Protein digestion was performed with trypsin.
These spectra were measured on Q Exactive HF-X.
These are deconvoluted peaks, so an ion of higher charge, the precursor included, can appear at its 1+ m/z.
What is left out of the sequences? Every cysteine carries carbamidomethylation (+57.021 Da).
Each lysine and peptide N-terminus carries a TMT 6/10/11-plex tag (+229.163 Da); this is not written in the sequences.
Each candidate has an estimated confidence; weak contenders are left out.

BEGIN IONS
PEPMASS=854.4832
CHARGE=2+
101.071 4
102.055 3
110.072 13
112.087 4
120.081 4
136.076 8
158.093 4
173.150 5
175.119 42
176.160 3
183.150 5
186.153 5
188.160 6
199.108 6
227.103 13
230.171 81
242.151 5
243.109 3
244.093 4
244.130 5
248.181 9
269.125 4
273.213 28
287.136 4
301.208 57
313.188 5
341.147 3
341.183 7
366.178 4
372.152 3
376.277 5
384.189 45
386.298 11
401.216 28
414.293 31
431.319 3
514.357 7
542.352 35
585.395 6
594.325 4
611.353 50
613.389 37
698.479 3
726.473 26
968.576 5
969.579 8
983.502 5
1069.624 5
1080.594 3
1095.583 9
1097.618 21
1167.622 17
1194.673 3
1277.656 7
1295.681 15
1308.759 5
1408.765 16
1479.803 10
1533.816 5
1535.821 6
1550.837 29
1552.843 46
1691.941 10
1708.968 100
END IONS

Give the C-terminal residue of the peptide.
Arginine (R)

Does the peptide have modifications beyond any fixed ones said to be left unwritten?
None to report.

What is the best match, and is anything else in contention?
1. ALQALQNEPIPER 0.99

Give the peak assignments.
101.071 imm(Q), 102.055 imm(E), 112.087 imm(R-NH3), 158.093 y1-NH3, 175.119 y1, 199.108 internal EP-CO, 227.103 internal EP, 230.171 tag ion, 242.151 internal LQ, 243.109 internal QN, 244.093 internal NE, 273.213 a1, 287.136 y2-NH3, 301.208 b1, 313.188 internal LQA, 341.147 internal NEP, 372.152 internal QNE, 384.189 y3-NH3, 386.298 a2, 401.216 y3, 414.293 b2, 514.357 a3, 542.352 b3, 585.395 a4, 594.325 y5-NH3, 611.353 y5, 613.389 b4, 698.479 a5, 726.473 b5, 968.576 b7, 1069.624 a8, 1080.594 b8-NH3, 1095.583 y9, 1097.618 b8, 1194.673 b9, 1277.656 y11-NH3

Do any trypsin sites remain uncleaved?
There are none.

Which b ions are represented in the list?
b1, b2, b3, b4, b5, b7, b8 and b9.